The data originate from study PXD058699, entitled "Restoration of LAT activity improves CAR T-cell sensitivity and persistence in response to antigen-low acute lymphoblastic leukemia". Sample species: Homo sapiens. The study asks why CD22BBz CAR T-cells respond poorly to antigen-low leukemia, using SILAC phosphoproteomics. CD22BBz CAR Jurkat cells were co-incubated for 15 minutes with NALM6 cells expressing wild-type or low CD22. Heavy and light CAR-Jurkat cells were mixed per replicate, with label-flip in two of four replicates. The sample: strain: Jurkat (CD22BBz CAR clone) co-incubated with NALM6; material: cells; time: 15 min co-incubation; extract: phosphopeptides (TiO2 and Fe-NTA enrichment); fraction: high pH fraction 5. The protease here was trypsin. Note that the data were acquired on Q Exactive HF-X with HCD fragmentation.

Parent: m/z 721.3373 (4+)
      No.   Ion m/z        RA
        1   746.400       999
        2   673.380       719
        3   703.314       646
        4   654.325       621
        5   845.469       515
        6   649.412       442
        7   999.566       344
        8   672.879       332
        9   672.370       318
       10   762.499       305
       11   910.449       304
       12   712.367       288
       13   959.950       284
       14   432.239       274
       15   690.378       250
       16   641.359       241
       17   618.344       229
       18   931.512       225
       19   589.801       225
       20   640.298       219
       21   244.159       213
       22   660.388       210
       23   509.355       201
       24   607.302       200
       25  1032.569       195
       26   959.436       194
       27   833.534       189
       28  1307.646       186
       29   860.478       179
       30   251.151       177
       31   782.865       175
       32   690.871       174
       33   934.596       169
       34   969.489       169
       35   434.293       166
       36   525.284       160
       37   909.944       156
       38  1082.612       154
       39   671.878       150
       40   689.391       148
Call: HIK[Label:2H(4)]EEPLS[Phospho]EEEPC[Carbamidomethyl]TSTAIAS[Phospho]PEK[Label:2H(4)]K[Label:2H(4)]
Assignment confidence: 0.90
Precursor mass error: -1.6 ppm
Cleavages seen: 7 of 23
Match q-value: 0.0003
Species: Homo sapiens
Assigned peaks: y4 = 509.355, y7 = 860.478, y8 = 931.512, y9 = 1032.569, b2 = 251.151, b5 = 641.359, b11 2+ = 703.314, y6-H3PO4 = 649.412, y7-H3PO4 = 762.499, y8-H3PO4 = 833.534, y13-H3PO4 2+ = 690.378, b9-H3PO4 2+ = 525.284, b10-H3PO4 2+ = 589.801, b11-H3PO4 = 1307.646, b11-H3PO4 2+ = 654.325, b13-H3PO4 2+ = 782.865